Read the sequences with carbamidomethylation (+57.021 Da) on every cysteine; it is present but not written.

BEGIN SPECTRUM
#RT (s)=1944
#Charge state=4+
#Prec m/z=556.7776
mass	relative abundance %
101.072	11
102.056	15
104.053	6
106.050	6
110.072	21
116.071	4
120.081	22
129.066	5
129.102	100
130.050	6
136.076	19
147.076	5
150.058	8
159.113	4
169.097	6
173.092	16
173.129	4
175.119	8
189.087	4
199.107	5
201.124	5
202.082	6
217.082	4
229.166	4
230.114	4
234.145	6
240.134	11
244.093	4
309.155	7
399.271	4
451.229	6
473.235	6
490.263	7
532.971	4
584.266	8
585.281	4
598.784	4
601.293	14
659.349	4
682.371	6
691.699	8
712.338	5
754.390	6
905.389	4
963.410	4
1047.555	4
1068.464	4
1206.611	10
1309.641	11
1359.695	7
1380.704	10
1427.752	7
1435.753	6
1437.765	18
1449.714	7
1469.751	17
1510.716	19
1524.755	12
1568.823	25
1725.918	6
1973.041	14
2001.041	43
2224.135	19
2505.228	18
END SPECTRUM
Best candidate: KTQDQISNIKYHEEFEKS [0.99]
Elemental formula: C97H150N26O34 | Bond coverage: 10 of 17 | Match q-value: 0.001 | Organism: Mus musculus | Precursor neutral mass: 2223.081 Da | Residues the ladder does not order: K1-D4, H12-E16
Annotated peaks:
y1 +S 106.050
y2 +K 234.145
y7 905.389
y8 +Y 1068.464
y9²⁺ +K 598.784
y10 +I 1309.641
y11²⁺ +N 712.338
y12 +S 1510.716
b4 473.235
b5 +Q 601.293
y3-H2O²⁺ 173.092
b5-NH3 584.266
Imm-Q 101.072
Imm-E 102.056
Imm-H 110.072
Imm-F 120.081
Imm-Y 136.076

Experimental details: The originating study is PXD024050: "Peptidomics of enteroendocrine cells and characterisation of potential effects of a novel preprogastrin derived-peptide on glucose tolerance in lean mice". The sample derives from Mus musculus. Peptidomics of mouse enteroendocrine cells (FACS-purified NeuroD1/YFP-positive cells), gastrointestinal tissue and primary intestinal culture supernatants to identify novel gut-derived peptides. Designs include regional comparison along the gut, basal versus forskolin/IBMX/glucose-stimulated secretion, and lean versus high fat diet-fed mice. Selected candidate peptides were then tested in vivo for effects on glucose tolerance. Keep in mind that nobody digested this sample with a protease before measuring it. Instrument: Q Exactive.